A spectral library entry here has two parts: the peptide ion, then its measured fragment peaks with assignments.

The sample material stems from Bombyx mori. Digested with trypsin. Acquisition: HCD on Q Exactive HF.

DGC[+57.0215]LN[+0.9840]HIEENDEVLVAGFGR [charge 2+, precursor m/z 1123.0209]
120.081[32] Imm-F
124.783[19]
124.838[18]
126.055[67]
129.103[40]
130.087[11]
133.043[15] Imm-C(cam)
136.076[72]
138.055[94]
141.103[17]
143.118[16]
144.066[46]
147.113[17]
168.066[30]
169.098[37]
169.134[12]
175.119[33] y_1
186.077[66]
197.129[13]
201.124[11]
204.087[100]
223.156[12] HI-28 internal
230.114[22]
232.141[12] y_2
251.151[12] HI internal
253.094[11] N[+0.9840]H internal
268.166[16]
272.173[20]
333.088[24] b_3
339.204[11]
436.230[25] y_4
507.268[46] y_5
606.337[23] y_6
670.263[27] a_6
697.271[15]
698.258[51] b_6
719.422[23] y_7
783.347[14] a_7
811.345[26] b_7
818.492[11] y_8
842.922[20] y_15^2
940.385[15] b_8
947.537[31] y_9
955.502[15]
1062.570[13] y_10
1065.508[29] y_19^2
1088.498[11]
1105.495[11]
1108.526[26]
1108.865[43]
1109.201[39]
1114.010[23] precursor-18^2
1114.510[47] precursor-17^2
1176.608[25] y_11
1305.648[37] y_12
1416.685[11] y_13-18
1417.680[14] y_13-17
1434.689[98] y_13
1526.610[11] b_13
1547.775[49] y_14
1684.829[15] y_15
1685.838[18] y_15+i
1738.768[11] b_15
1799.872[12] y_16
Reliability: confident, 98%

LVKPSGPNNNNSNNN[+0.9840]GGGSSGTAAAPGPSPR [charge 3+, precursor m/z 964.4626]
126.055[19]
127.039[6]
129.102[88]
138.055[33]
144.066[7]
145.050[5]
163.060[6]
168.066[15]
175.119[4] y_1
184.073[4]
185.165[14] a_2
186.076[17]
204.087[45]
213.160[5] b_2
228.171[6] VK internal
272.172[12] y_2
305.670[11] y_6^2
366.140[8]
369.142[5]
456.257[6] y_4
513.279[8] y_5
593.306[5] y_6-17
610.332[100] y_6
681.368[35] y_7
752.405[29] y_8
783.370[4] b_15^2
783.871[5] b_15^2+i
795.342[4]
823.443[26] y_9
894.074[4]
913.440[11]
924.497[9] y_10
947.443[5]
953.118[6]
956.443[5]
958.792[19] precursor-17^3
966.429[15]
981.512[26] y_11
1020.917[4]
1035.466[4]
1068.545[24] y_12
1070.565[5]
1070.989[4]
1106.509[6]
1133.021[5] b_25-17^2
1135.591[5] b_11
1142.027[13]
1155.581[10] y_13
1212.597[9] y_14
1238.554[5]
1239.545[6]
1269.622[11] y_15
1270.625[13] y_15+i
1276.062[5] y_28^2
1276.566[22]
1326.643[19] y_16
1327.644[19] y_16+i
1337.677[4]
1340.613[10]
1441.672[9] y_17
1442.676[13] y_17+i
1450.710[5] b_14
1555.714[3] y_18
1556.719[4] y_18+i
Reliability: confident, 98%

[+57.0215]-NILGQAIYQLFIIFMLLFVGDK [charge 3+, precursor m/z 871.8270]
120.081[68] Imm-F
129.102[13] y_1-18
133.086[16]
136.076[42] Imm-Y
143.118[15]
144.077[11] a_1
147.113[13] y_1
159.091[10]
172.072[12] b_1
193.097[13]
228.135[9]
233.165[20] LF-28 internal
257.161[51] a_2
258.109[11]
261.159[19] LF internal
272.125[9] VGD internal
274.122[20]
285.157[50] b_2
286.122[13]
292.130[13] YQ internal
319.162[22] y_3
346.177[11]
389.182[10]
418.230[14] y_4
536.257[13]
565.298[28] y_5
607.292[12]
654.357[45] b_6
659.862[16]
663.451[12]
678.383[20] y_6
684.812[16]
708.542[11]
709.544[27]
710.547[100]
720.373[20]
762.435[16]
767.442[26] b_7
791.472[13] y_7
835.401[15]
846.479[14]
854.591[18]
861.506[21]
873.503[9]
876.444[9]
887.494[9]
912.500[9] b_8-18
922.506[21] y_8
934.367[11]
960.580[16]
1068.537[10]
1069.572[35] y_9
1138.621[11]
1147.645[11]
1165.658[10]
1171.640[13] b_10
1174.671[12]
1182.657[26] y_10
1295.752[14] y_11
1368.614[16]
1442.824[11] y_12
1575.076[10]
2621.003[9]
2685.910[11]
Reliability: probable, 90%